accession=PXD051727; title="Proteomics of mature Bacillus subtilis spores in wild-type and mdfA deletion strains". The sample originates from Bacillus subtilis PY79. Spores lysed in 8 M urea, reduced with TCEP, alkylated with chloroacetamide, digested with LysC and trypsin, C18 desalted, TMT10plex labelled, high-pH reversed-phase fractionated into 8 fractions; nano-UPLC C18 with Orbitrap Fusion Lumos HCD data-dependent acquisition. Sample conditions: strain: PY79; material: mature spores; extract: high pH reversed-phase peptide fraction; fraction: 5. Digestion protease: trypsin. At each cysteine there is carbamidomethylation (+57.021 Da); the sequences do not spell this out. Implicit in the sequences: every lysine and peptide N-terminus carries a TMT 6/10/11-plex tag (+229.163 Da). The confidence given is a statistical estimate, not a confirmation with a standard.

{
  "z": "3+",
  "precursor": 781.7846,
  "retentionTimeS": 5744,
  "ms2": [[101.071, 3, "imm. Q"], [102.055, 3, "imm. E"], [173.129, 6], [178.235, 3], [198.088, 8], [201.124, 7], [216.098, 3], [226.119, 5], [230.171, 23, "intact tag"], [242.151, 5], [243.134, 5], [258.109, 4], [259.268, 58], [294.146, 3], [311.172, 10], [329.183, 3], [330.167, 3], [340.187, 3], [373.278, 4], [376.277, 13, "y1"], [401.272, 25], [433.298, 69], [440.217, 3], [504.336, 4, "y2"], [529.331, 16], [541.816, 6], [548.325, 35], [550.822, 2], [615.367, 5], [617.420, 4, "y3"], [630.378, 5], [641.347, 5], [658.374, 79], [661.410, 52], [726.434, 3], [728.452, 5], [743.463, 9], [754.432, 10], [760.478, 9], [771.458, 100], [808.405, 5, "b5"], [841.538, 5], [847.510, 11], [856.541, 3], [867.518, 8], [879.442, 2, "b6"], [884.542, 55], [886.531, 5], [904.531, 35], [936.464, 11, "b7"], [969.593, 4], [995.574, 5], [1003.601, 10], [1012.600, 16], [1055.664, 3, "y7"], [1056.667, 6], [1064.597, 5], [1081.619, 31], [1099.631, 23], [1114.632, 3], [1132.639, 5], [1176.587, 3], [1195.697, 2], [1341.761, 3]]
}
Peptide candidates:
1) TTN[Deamidated]FNAGPAALPLEVLQK (confidence 20%)
2) TTNFN[Deamidated]AGPAALPLEVLQK (confidence 20%)
3) KDSDVEASDFKGK via the M+1 peak (confidence 15%)
Precursor neutral mass: 2342.332 Da